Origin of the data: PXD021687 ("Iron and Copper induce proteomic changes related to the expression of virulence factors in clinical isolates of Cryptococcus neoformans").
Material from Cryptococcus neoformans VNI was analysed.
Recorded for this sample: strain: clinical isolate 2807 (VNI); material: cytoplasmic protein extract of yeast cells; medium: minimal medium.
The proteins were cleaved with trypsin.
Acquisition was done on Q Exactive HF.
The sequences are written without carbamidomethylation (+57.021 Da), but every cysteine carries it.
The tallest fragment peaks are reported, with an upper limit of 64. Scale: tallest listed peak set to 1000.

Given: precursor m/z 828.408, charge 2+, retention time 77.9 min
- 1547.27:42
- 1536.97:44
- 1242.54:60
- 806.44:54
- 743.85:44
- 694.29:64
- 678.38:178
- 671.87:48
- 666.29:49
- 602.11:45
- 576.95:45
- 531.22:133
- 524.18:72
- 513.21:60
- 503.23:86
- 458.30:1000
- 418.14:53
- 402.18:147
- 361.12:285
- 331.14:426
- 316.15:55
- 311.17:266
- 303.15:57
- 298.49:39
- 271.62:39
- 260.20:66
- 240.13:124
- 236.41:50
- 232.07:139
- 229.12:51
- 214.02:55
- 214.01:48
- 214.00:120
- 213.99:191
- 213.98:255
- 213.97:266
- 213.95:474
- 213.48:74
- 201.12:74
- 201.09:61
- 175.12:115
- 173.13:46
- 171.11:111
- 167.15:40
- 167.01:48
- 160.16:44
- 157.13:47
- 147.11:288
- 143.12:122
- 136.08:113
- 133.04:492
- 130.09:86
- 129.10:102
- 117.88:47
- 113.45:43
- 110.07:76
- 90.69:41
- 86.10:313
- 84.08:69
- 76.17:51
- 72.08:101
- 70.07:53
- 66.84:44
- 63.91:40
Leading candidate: GLCAEYGVQGYPTIK (confidence 99%)
Mods: only the fixed ones
Formula: C74H114N18O23S
Monoisotopic mass: 1654.8025 Da
Taxon: Cryptococcus neoformans
Observed mass: 1654.801 Da
Annotated peaks: P immonium (70.07); V immonium (72.08); K-17 immonium (84.08); L/I immonium (86.10); y1-18 (129.10); y1-17 (130.09); C(cam) immonium (133.04); Y immonium (136.08); a2 (143.12); y1 (147.11); b2 (171.11); int(AE) (201.09); int(CA) (232.07); y2 (260.20); a3 (303.15); b3 (331.14); int(CAE) (361.12); b4 (402.18); y4 (458.30); a5 (503.23); b5-18 (513.21); int(CAEY) (524.18); b5 (531.22); a6 (666.29); y6 (678.38); b6 (694.29); y7 (806.44)